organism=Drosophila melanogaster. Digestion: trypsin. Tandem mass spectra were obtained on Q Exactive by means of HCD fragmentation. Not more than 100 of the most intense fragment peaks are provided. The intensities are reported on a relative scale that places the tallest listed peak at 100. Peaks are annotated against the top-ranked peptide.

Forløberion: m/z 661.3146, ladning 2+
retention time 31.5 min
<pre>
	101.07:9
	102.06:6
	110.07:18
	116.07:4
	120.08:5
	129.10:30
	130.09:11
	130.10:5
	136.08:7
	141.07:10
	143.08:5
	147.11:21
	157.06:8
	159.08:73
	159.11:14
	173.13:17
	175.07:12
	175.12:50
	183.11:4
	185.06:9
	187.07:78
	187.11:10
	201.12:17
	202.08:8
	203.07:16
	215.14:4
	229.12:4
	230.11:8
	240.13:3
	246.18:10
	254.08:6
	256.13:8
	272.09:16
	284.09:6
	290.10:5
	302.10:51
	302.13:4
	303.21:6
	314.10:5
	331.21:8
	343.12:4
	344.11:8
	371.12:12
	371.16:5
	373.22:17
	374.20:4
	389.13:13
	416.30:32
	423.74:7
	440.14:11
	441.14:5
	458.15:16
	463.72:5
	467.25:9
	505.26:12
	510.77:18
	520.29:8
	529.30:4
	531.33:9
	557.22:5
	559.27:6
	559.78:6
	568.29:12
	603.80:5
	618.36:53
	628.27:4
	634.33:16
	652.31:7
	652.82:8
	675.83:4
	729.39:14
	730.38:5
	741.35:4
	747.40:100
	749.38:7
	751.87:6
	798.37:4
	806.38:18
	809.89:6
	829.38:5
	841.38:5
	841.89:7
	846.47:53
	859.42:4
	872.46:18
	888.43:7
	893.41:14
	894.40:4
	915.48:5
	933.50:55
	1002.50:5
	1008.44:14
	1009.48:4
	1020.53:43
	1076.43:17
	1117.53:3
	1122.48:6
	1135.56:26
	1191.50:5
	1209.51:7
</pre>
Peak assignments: 175.12 y(1) | 303.21 y(2) | 416.30 y(3) | 531.33 y(4) | 618.36 y(5) | 747.40 y(6) | 374.20 y(6)²⁺ | 846.47 y(7) | 423.74 y(7)²⁺ | 933.50 y(8) | 467.25 y(8)²⁺ | 1020.53 y(9) | 510.77 y(9)²⁺ | 1135.56 y(10) | 568.29 y(10)²⁺ | 603.80 y(11)²⁺ | 187.07 b(2) | 302.10 b(3) | 389.13 b(4) | 729.39 y(6)-H2O | 730.38 y(6)-NH3 | 915.48 y(8)-H2O | 559.27 y(10)-H2O²⁺ | 284.09 b(3)-H2O | 371.12 b(4)-H2O | 458.15 b(5)-H2O | 557.22 b(6)-H2O | 159.08 a(2) | 652.31 precursor-H2O²⁺ | 157.06 internal-SS-H2O | 159.11 internal-SV-CO | 175.07 internal-SS | 185.06 internal-DS-H2O | 187.11 internal-SV | 201.12 internal-VE-CO | 203.07 internal-DS | 229.12 internal-VE | 272.09 internal-DSS-H2O | 290.10 internal-DSS | 102.06 Imm-E | 559.78 y(10)-H2O²⁺ M+1 | 652.82 precursor-H2O²⁺ M+1
Ranking:
1) DADSSVESDLKR (secure)
Modified residues: none | Chemical formula: C52H88N16O24 | From protein: DREF transcription factor (Dref, O96083) | Residues: 620-631 | Precursor neutral mass: 1320.615 Da